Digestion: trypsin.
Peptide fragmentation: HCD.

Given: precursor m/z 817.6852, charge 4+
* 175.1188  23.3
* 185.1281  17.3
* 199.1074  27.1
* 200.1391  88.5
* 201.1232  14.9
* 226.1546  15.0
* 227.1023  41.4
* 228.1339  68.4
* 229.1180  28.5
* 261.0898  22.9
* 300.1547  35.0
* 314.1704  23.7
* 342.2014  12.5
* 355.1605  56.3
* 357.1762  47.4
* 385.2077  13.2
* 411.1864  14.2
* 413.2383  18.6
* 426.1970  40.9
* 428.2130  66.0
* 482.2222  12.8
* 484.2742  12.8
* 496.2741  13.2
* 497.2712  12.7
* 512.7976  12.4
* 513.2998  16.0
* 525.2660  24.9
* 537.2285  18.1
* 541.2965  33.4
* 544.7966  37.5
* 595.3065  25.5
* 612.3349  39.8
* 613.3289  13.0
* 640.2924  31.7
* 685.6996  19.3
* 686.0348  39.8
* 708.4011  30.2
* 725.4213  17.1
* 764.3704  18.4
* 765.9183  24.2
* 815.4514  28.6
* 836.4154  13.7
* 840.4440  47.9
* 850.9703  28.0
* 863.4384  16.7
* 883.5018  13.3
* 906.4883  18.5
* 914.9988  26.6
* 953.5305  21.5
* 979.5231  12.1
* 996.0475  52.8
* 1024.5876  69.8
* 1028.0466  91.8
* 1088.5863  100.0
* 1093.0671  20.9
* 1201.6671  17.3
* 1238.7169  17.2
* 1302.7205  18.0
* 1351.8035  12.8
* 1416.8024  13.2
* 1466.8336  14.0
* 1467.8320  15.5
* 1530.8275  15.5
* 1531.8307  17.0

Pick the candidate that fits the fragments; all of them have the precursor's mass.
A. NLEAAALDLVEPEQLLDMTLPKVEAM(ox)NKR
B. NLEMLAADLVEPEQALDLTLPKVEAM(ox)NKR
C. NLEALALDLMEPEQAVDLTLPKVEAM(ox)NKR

Answer C: NLEALALDLMEPEQAVDLTLPKVEAM(ox)NKR.

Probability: 99%
Peak annotations: 175.12 = y1, 764.37 = y6, 863.44 = y7, 496.27 = y8 2+, 1088.59 = y9, 544.80 = y9 2+, 1201.67 = y10, 1302.72 = y11, 708.40 = y12 2+, 1530.83 = y13, 765.92 = y13 2+, 815.45 = y14 2+, 850.97 = y15 2+, 915.00 = y16 2+, 979.52 = y17 2+, 1028.05 = y18 2+, 685.70 = y18 3+, 228.13 = b2, 357.18 = b3, 428.21 = b4, 541.30 = b5, 612.33 = b6, 725.42 = b7, 840.44 = b8, 953.53 = b9, 1024.59 = y9-CH4SO, 512.80 = y9-CH4SO 2+, 1238.72 = y11-CH4SO, 1351.80 = y12-CH4SO, 1466.83 = y13-CH4SO, 906.49 = y16-NH3 2+, 996.05 = y18-CH4SO 2+, 411.19 = b4-NH3, 595.31 = b6-NH3, 200.14 = a2, 513.30 = a5, 185.13 = internal AL, 199.11 = internal EP-CO, 201.12 = internal LD-CO, 226.15 = internal PK, 227.10 = internal EP, 229.12 = internal LD, 261.09 = internal ME, 300.15 = internal ALD, 314.17 = internal LEA, 342.20 = internal LDL, 355.16 = internal PEQ, 385.21 = internal EALA, 413.24 = internal LALD, 426.20 = internal PEQA, 525.27 = internal PEQAV, 640.29 = internal PEQAVD, 686.03 = y18 3+ iso1, 1467.83 = y13-CH4SO iso1, 1531.83 = y13 iso1